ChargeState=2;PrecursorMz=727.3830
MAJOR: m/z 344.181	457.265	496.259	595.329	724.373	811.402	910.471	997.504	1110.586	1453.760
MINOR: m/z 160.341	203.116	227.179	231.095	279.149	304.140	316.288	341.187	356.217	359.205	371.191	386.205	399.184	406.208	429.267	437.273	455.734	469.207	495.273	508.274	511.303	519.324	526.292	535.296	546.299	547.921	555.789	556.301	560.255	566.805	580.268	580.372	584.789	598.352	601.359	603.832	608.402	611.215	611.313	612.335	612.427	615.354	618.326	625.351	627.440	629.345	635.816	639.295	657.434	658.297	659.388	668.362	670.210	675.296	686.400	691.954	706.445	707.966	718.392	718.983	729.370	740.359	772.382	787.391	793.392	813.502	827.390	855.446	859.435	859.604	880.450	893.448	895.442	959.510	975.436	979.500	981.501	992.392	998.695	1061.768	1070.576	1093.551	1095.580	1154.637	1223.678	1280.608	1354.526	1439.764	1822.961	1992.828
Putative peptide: TELISVSEVHPSR 0.99
PTMs: none
Formula: C62H104N18O22
Theoretical neutral mass: 1452.7573 Da
Matched intensity: 76%
Organism: Homo sapiens
Order taken from the database: T1-E2, P11-R13
Matched peaks: 231.095 is b2+, 341.187 is y3-H2O+, 344.181 is b3+, 356.217 is int ELI, 359.205 is y3+, 406.208 is y7++, 429.267 is a4+, 455.734 is y8++, 457.265 is b4+, 496.259 is y4+, 526.292 is b5-H2O+, 555.789 is y10++, 595.329 is y5+, 603.832 is y11-NH3++, 612.335 is y11++, 625.351 is b6-H2O+, 668.362 is y12-NH3++, 718.392 is precursor-H2O++, 724.373 is y6+, 793.392 is y7-H2O+, 811.402 is y7+, 859.435 is b8+, 893.448 is y8-NH3+, 910.471 is y8+, 979.500 is y9-H2O+, 997.504 is y9+, 1093.551 is y10-NH3+, 1095.580 is b10+, 1110.586 is y10+, 1223.678 is y11+, 1453.760 is precursor+

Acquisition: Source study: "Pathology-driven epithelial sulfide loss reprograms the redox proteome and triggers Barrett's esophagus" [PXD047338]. Source species: Homo sapiens. Experimental condition: material: esophageal biopsy. Digestion of the proteins employed trypsin. These spectra were measured on timsTOF Pro 2.